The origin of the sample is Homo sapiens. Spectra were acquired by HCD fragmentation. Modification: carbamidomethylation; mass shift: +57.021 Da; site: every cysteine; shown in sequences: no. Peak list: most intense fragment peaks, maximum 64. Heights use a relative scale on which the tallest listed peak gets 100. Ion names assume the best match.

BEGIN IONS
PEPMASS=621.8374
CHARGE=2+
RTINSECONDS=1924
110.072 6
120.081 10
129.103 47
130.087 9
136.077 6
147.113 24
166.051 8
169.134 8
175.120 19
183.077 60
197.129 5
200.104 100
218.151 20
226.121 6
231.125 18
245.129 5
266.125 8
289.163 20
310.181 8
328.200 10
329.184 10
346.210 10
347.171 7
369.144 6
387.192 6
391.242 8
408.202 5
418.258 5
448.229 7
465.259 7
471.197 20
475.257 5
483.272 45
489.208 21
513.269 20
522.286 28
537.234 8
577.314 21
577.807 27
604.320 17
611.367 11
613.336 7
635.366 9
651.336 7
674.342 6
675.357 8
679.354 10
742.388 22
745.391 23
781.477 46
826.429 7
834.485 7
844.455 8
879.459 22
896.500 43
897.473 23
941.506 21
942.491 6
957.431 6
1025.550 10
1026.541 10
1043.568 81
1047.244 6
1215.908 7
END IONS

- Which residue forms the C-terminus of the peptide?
  Lysine (K).

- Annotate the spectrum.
  * 147.113 = y1
* 218.151 = y2
* 346.210 = y3
* 483.272 = y4
* 611.367 = y5
* 781.477 = y7
* 391.242 = y7²⁺
* 896.500 = y8
* 1043.568 = y9
* 522.286 = y9²⁺
* 200.104 = b2
* 347.171 = b3
* 897.473 = b8
* 513.269 = b9²⁺
* 129.103 = y1-H2O
* 130.087 = y1-NH3
* 328.200 = y3-H2O
* 329.184 = y3-NH3
* 465.259 = y4-H2O
* 1025.550 = y9-H2O
* 1026.541 = y9-NH3
* 577.314 = y10-H2O²⁺
* 577.807 = y10-NH3²⁺
* 183.077 = b2-NH3
* 742.388 = b7-H2O
* 879.459 = b8-H2O
* 266.125 = int HQ
* 110.072 = immonium H
* 120.081 = immonium F

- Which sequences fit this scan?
  AQFDGLKHQAK [99%]

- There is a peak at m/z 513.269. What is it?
  m/z 513.269 represents b9²⁺, namely the first 9 residues (AQFDGLKHQ), charge 2+.

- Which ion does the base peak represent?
  You are looking at b2 at m/z 200.104, which corresponds to the first 2 residues (AQ), charge 1+.

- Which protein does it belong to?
  Protein-arginine deiminase type-1 (PADI1, Q9ULC6), residues 514 to 524.